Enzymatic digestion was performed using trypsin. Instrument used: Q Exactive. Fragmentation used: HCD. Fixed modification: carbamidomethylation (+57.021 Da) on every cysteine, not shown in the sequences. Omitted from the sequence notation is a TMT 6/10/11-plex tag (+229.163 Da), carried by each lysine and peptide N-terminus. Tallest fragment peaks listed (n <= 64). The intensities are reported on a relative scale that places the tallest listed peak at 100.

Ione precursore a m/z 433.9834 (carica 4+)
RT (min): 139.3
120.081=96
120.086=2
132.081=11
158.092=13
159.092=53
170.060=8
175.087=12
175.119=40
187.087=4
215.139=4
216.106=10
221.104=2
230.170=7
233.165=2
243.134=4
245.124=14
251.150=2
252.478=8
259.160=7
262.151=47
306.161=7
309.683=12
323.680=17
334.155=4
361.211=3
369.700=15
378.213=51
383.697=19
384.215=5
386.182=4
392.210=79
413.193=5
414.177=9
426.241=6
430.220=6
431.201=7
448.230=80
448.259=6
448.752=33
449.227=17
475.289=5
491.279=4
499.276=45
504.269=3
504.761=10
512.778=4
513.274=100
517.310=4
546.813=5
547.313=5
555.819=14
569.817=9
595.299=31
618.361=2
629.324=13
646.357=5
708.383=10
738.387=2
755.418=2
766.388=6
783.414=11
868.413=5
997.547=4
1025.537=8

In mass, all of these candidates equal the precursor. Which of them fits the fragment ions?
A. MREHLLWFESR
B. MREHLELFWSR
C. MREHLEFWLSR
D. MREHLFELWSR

Answer: B, MREHLELFWSR. Count of matched b and y ions: 10 for A, 16 for B, 13 for C and 11 for D.

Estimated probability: 99%
Labelled peaks: b6++ 513.274, immonium F 120.081, y3 448.230, b4++ 392.210, immonium W 159.092, y2 262.151, y1 175.119, b5++ 448.752, y4 595.299, b4-NH3++ 383.697, b3++ 323.680, y2-NH3 245.124, b3-NH3 629.324, y1-NH3 158.092, b4 783.414, b6-NH3++ 504.761, y5 708.383, y3-NH3++ 216.106, b7++ 569.817, b6 1025.537, tag ion 230.170, y3-NH3 431.201, b2++ 259.160, FW-CO internal 306.161, y3-H2O 430.220, b4-NH3 766.388, b3 646.357, LE internal 243.134, FW internal 334.155, LE-CO internal 215.139, a6 997.547, b2 517.310, b1 361.211, b6-H2O++ 504.269, a3 618.361, a4 755.418, HL internal 251.150